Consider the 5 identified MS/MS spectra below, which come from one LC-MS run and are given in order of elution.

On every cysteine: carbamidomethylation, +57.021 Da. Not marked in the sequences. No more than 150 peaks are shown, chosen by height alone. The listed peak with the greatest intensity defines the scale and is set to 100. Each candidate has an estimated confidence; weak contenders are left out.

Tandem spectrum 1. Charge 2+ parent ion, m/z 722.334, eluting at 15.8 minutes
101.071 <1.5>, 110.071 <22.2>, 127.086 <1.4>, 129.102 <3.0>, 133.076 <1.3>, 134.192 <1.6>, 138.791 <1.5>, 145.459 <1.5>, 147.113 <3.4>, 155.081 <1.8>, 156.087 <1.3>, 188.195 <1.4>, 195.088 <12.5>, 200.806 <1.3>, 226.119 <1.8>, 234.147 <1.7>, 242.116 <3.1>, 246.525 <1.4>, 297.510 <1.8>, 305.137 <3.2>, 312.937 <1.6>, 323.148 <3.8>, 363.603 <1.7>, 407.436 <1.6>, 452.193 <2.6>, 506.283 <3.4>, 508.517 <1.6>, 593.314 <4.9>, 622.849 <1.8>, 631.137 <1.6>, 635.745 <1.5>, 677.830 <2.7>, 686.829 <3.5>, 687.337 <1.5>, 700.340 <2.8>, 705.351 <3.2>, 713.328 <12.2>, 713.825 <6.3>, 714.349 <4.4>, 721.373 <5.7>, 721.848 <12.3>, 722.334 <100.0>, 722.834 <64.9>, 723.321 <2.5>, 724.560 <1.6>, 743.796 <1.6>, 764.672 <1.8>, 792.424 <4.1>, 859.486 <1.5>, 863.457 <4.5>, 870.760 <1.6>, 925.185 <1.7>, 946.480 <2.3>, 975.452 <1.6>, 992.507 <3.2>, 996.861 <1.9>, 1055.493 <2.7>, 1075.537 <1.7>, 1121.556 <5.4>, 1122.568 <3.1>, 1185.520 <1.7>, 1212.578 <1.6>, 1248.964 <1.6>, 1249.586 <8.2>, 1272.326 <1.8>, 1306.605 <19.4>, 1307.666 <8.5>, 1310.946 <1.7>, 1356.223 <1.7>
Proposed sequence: HGQEEAAQSPYRA 90%
Elemental formula: C60H90N20O22
From protein: F-box only protein 6 (FBXO6, Q9NRD1)
Ion assignments: prec 2+ at 722.334, prec 2+ M+1 at 722.834, imm. H at 110.071, y12 at 1306.605, b2 at 195.088, prec-H2O 2+ at 713.328, y11 at 1249.586, prec-H2O 2+ M+1 at 713.825, y5 at 593.314, y8 at 863.457, b3 at 323.148, y4 at 506.283, b3-H2O at 305.137, b4 at 452.193, y9-NH3 at 975.452, imm. Q at 101.071

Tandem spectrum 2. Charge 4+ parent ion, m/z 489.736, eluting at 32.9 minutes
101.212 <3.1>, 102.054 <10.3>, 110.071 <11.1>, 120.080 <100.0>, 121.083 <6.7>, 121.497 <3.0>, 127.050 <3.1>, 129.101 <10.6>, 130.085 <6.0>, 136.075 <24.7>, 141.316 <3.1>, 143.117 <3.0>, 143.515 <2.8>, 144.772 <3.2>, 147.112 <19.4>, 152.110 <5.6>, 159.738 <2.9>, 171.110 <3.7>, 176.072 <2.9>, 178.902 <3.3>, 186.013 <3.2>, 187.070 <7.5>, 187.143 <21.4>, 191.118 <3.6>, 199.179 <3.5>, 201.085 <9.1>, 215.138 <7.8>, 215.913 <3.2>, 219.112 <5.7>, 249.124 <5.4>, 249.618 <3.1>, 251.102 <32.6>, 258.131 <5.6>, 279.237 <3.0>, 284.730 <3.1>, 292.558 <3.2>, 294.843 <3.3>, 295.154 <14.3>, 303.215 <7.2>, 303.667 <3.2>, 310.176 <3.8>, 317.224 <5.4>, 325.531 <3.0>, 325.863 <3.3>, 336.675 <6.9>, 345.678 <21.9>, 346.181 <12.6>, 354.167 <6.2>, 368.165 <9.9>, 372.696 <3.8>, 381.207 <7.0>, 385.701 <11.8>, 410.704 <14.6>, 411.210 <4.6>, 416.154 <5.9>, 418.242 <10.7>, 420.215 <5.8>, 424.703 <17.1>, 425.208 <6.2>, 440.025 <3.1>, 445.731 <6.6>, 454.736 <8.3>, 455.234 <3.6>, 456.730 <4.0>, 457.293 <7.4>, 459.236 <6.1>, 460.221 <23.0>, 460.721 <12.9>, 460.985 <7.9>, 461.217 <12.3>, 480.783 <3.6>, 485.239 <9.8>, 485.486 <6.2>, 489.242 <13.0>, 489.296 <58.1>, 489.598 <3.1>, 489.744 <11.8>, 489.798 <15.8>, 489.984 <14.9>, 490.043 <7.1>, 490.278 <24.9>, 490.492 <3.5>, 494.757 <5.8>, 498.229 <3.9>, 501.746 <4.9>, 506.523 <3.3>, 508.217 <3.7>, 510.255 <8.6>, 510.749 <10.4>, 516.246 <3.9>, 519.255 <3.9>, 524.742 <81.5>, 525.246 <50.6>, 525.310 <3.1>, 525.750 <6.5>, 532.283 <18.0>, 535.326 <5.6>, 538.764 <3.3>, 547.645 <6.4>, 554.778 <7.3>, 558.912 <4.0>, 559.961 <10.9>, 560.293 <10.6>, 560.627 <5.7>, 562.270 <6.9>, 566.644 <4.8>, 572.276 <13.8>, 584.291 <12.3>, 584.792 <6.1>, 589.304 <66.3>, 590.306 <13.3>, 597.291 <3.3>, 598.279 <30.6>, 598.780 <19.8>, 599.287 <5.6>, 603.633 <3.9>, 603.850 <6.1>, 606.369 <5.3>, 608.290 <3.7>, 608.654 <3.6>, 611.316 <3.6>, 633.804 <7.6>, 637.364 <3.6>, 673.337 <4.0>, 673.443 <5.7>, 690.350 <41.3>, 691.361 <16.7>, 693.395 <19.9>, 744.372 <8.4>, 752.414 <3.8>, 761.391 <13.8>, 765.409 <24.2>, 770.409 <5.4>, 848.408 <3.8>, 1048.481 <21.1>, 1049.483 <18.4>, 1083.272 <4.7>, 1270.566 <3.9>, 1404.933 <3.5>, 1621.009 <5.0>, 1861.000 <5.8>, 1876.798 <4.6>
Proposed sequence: DYHRYLAEFATGNDRK 99%
Elemental formula: C86H126N26O27
From protein: 14-3-3 protein epsilon (YWHAE, P62258)
Ion assignments: imm. F at 120.080, b8 2+ at 524.742, y5 at 589.304, b8 2+ M+1 at 525.246, y6 at 690.350, a2 at 251.102, b9 2+ at 598.279, imm. Y at 136.075, b7 2+ at 460.221, y6 2+ at 345.678, b8 at 1048.481, b9 2+ M+1 at 598.780, y1 at 147.112, b8 M+1 at 1049.483, y4 at 532.283, b6 2+ at 424.703, y5 2+ at 295.154, y7 at 761.391, y5-NH3 at 572.276, y5 M+1 at 590.306, b7 2+ M+1 at 460.721, y6 2+ M+1 at 346.181, imm. H at 110.071, y14 3+ at 559.961, y3 at 418.242, y14 3+ M+1 at 560.293, y1-H2O at 129.101, y9-NH3 2+ at 510.749, imm. E at 102.054, b5 2+ at 368.165, prec-H2O 4+ at 485.239, int AE at 201.085, y9-H2O 2+ at 510.255, y7-NH3 at 744.372, y8 2+ at 454.736, y15 4+ at 460.985, b10 2+ at 633.804, y10 2+ at 554.778, y2 at 303.215, y6-H2O 2+ at 336.675, imm. F M+1 at 121.083, y8-H2O 2+ at 445.731, b8 2+ M+2 at 525.750, b6 2+ M+1 at 425.208, prec-NH3 4+ at 485.486, y1-NH3 at 130.085, b3 at 416.154, y14 4+ at 420.215, y14 3+ M+2 at 560.627, int FA at 219.112, y2 2+ at 152.110, y4-NH3 2+ at 258.131, b9 2+ M+2 at 599.287, y6-NH3 at 673.337, y9 2+ at 519.255, b6 at 848.408, y11 2+ at 611.316, int FA-CO at 191.118, y8 2+ M+1 at 455.234

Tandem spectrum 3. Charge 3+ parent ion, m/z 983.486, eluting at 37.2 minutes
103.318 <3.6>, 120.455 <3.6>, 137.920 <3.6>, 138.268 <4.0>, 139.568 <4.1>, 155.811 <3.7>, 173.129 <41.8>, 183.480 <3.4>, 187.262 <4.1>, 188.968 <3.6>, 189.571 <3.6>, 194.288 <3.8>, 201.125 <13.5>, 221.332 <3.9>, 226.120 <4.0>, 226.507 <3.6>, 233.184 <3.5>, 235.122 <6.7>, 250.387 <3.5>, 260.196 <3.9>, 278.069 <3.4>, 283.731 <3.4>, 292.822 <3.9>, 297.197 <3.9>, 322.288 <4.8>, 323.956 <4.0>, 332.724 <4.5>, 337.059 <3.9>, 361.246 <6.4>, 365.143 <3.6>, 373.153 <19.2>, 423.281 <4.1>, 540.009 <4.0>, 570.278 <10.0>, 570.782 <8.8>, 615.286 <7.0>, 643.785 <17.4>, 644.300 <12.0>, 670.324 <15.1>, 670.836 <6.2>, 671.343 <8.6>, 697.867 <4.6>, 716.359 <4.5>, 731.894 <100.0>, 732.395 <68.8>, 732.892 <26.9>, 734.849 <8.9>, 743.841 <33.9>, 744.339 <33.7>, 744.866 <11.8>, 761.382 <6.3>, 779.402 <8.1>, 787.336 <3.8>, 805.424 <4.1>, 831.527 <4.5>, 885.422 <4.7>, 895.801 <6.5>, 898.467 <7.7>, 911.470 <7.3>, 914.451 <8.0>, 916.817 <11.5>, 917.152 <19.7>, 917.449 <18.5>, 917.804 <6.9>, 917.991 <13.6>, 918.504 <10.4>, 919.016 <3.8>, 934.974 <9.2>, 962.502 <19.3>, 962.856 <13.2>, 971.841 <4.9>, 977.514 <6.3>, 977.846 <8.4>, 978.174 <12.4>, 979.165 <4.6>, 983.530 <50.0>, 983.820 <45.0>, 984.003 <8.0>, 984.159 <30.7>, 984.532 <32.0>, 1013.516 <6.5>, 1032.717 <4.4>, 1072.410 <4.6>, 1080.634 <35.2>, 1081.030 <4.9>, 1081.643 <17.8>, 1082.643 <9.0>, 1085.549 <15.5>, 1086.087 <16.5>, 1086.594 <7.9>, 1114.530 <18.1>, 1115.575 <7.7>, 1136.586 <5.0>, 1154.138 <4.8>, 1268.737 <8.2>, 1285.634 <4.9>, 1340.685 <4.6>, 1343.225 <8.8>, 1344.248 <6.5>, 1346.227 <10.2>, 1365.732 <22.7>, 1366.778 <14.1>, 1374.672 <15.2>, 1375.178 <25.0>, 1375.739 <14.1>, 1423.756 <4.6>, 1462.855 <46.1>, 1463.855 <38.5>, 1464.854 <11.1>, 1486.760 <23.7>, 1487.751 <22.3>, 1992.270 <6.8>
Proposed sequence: SIGPAESHPHTPQM(ox)PPSTPSSSFLTTLK 90%
Elemental formula: C129H202N34O43S
From protein: Gamma-interferon-inducible protein 16 (IFI16, Q16666)
Ion assignments: y14 2+ at 731.894, y14 2+ M+1 at 732.395, a2 at 173.129, b14 2+ at 743.841, b14 2+ M+1 at 744.339, y14 2+ M+2 at 732.892, y26 2+ M+1 at 1375.178, y13 at 1365.732, int PQM(ox) at 373.153, b11 at 1114.530, y20 2+ at 1085.549, y26 2+ at 1374.672, b13 2+ at 670.324, b2 at 201.125, y3 at 361.246, int GPA at 226.120, y2 at 260.196

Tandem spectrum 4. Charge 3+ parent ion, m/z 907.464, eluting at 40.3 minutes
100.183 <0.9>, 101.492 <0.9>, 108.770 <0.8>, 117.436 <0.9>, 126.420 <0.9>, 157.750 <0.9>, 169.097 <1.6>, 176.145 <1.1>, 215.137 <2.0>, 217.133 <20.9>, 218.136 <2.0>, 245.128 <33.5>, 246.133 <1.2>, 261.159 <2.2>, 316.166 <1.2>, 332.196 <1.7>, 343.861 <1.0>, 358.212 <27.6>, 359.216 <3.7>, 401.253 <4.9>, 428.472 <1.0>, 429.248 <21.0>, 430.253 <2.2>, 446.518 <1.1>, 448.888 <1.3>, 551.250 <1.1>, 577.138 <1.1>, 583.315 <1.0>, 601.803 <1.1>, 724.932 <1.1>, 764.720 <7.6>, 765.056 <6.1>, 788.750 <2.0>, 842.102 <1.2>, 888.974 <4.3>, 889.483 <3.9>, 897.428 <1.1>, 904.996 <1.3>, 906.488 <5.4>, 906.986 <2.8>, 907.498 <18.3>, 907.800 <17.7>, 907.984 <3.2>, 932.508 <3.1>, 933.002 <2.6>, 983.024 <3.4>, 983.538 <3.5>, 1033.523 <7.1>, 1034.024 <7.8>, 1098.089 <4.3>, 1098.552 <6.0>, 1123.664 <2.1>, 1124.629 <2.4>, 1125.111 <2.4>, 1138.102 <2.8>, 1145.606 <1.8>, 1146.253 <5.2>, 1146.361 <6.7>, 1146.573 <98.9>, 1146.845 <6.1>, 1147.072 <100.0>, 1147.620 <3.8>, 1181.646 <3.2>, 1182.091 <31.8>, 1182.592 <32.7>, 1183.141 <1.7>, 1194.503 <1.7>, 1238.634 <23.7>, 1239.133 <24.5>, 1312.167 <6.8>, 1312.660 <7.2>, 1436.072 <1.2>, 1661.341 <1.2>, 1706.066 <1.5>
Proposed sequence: PFLAPETTSPGDRVETPVGERAPTPV 90%
Elemental formula: C120H190N32O40
From protein: Pleckstrin homology domain-containing family O member 2 (PLEKHO2, Q8TD55)
Ion assignments: y22 2+ M+1 at 1147.072, y22 2+ at 1146.573, b2 at 245.128, y23 2+ M+1 at 1182.592, y23 2+ at 1182.091, b3 at 358.212, y24 2+ M+1 at 1239.133, y24 2+ at 1238.634, b4 at 429.248, a2 at 217.133, y20 2+ M+1 at 1034.024, y25 2+ M+1 at 1312.660, y20 2+ at 1033.523, y25 2+ at 1312.167, b11 at 1098.552, a4 at 401.253, b3 M+1 at 359.216, b4 M+1 at 430.253, int FL at 261.159, a2 M+1 at 218.136, y2 at 215.137, int FLA at 332.196, int AP at 169.097, b2 M+1 at 246.133

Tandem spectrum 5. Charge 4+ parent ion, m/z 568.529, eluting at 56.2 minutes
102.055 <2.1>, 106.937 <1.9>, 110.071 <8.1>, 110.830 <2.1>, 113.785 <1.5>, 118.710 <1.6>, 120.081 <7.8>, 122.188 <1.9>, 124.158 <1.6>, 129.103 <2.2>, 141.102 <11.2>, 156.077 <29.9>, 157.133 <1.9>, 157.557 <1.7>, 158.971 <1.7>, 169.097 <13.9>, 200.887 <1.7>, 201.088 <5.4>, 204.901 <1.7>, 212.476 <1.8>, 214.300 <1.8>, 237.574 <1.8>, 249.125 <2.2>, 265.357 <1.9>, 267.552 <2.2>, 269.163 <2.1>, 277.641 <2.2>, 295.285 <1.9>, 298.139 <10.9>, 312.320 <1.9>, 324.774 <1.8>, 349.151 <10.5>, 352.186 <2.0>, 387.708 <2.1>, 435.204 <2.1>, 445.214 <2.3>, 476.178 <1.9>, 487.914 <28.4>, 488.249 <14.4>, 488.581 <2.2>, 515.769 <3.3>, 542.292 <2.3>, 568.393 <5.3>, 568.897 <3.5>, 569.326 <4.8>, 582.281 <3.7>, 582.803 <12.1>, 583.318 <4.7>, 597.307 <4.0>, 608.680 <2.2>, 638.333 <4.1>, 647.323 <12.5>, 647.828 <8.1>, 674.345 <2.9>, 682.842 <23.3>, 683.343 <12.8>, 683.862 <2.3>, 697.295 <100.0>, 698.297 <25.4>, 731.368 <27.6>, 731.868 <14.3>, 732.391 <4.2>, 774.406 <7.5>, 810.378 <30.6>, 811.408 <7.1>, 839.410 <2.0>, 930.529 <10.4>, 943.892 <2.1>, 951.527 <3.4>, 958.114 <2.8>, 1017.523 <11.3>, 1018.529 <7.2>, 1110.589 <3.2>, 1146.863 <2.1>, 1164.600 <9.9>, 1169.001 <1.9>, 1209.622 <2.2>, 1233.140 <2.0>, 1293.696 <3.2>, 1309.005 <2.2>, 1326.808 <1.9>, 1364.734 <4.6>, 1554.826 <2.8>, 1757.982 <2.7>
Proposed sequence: YRDFDIPAEFSGVWRYLH 99%
Elemental formula: C108H147N27O28
From protein: Chloride intracellular channel protein 2 (CLIC2, O15247)
Ion assignments: b5 at 697.295, b6 at 810.378, y1 at 156.077, y12 3+ at 487.914, y12 2+ at 731.368, b5 M+1 at 698.297, y11 2+ at 682.842, y12 3+ M+1 at 488.249, y12 2+ M+1 at 731.868, int PA at 169.097, y11 2+ M+1 at 683.343, y10 2+ at 647.323, y9 2+ at 582.803, y8 at 1017.523, int PA-CO at 141.102, int PAE at 298.139, b5 2+ at 349.151, y9 at 1164.600, imm. H at 110.071, y10 2+ M+1 at 647.828, imm. F at 120.081, y5 at 774.406, y8 M+1 at 1018.529, int AE at 201.088, b7-H2O 2+ at 445.214, y12 3+ M+2 at 488.581, y5 2+ at 387.708, y2 at 269.163, imm. E at 102.055, b3 at 435.204

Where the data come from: The sample was prepared from Homo sapiens. Note that fragmentation was by HCD.